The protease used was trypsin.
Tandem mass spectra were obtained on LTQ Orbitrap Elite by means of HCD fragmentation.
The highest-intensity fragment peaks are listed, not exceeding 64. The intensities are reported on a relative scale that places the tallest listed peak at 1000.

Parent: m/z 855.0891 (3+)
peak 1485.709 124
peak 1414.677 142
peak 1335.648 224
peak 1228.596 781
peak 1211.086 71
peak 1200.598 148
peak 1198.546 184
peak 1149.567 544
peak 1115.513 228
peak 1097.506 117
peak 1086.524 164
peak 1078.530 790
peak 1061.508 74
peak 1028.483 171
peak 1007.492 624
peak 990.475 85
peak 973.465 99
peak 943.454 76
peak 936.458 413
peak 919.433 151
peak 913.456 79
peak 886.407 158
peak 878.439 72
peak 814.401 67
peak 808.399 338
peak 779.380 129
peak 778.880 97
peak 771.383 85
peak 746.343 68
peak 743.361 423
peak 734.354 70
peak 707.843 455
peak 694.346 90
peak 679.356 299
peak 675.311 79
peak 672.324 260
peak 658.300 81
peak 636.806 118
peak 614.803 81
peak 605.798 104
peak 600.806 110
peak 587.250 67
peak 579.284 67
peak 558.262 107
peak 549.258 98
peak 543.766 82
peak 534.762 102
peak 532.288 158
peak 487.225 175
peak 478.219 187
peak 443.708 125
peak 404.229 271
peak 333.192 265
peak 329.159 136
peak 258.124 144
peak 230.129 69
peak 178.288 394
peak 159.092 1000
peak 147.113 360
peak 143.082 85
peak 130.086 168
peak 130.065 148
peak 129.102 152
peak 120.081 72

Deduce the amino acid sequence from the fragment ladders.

With a charge of 3+, the precursor at m/z 855.0891 amounts to 2562.245 Da as a neutral molecule.

From a start of water plus a proton (19.018), the y ions read from the C-terminal end:
y1 147.113: +128.095 = K
y2 333.192: +186.079 = W
y3 404.229: +71.037 = A
y4 532.288: +128.059 = Q
y5 679.356: +147.068 = F
y6 808.399: +129.043 = E
y7 936.458: +128.059 = Q
y8 1007.492: +71.034 = A
y9 1078.530: +71.038 = A
y10 1149.567: +71.037 = A
y11 1335.648: +186.081 = W
Step from the last y ion to MH+: 1227.60 = an unresolved gap

b ladder from the N-terminus, baseline proton = 1.007:
b2 143.082: +142.075 = a mass that would fit A + A
b 913.456: +770.374 = an unresolved gap
b 1028.483: +115.027 = D
b 1115.513: +87.030 = S
b 1228.596: +113.083 = L/I
b 1414.677: +186.081 = W
b 1485.709: +71.032 = A

These singly charged ions give only part of the sequence: (142.075 Da)(770.374 Da)DSLWAAAQEFQAWK. Leu and Ile weigh the same, so both are written L.

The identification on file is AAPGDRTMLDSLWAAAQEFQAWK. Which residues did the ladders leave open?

AA weighs 142.074, for the gap of 142.075.
PGDRTML weighs 770.375, for the gap of 770.374.
The peptide's calculated mass is 2562.233 Da.

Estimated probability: 0.90
What each peak is:
| m/z | ion |
|---|---|
| 120.081 | imm. F |
| 129.102 | y1-H2O |
| 130.086 | y1-NH3 |
| 143.082 | b2 |
| 147.113 | y1 |
| 159.092 | imm. W |
| 230.129 | WA-CO internal |
| 258.124 | WA internal |
| 329.159 | GDR internal |
| 333.192 | y2 |
| 404.229 | y3 |
| 532.288 | y4 |
| 549.258 | b11-H2O²⁺ |
| 558.262 | b11²⁺ |
| 605.798 | b12-H2O²⁺ |
| 614.803 | b12²⁺ |
| 658.300 | PGDRTM internal |
| 679.356 | y5 |
| 707.843 | b13²⁺ |
| 734.354 | b14-H2O²⁺ |
| 743.361 | b14²⁺ |
| 778.880 | b15²⁺ |
| 779.380 | b15²⁺ M+1 |
| 808.399 | y6 |
| 814.401 | b16²⁺ |
| 913.456 | b9 |
| 919.433 | y7-NH3 |
| 936.458 | y7 |
| 990.475 | y8-NH3 |
| 1007.492 | y8 |
| 1028.483 | b10 |
| 1061.508 | y9-NH3 |
| 1078.530 | y9 |
| 1097.506 | b11-H2O |
| 1115.513 | b11 |
| 1149.567 | y10 |
| 1200.598 | a12 |
| 1211.086 | y21²⁺ |
| 1228.596 | b12 |
| 1335.648 | y11 |
| 1414.677 | b13 |
| 1485.709 | b14 |